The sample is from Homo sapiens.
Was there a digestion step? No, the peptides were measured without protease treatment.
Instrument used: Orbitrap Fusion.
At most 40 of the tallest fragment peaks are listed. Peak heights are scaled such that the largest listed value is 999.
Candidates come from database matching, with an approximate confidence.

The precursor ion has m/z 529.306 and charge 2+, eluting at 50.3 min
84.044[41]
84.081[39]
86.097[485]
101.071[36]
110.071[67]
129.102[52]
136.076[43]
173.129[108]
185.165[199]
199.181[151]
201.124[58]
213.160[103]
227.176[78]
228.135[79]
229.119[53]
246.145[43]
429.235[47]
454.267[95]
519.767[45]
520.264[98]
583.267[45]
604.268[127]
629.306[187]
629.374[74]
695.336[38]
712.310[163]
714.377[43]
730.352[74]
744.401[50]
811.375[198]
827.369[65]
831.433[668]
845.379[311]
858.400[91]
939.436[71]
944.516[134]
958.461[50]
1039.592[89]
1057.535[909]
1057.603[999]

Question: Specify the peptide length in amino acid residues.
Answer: 9 residues in total.

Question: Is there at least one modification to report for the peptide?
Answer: No, there is none to report.

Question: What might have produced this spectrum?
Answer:
#1 ILSDNLRQV	99%

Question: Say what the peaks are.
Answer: 84.044 imm. Q-NH3; 86.097 imm. L/I; 101.071 imm. Q; 199.181 a2; 227.176 b2; 228.135 y2-H2O; 229.119 y2-NH3; 246.145 y2; 429.235 b4; 629.374 y5; 744.401 y6; 831.433 y7; 944.516 y8; 1057.603 p
Another precursor seems to contribute: HLSNMEVQV (2+), giving 583.267 b5; 712.310 b6; 811.375 b7; 939.436 b8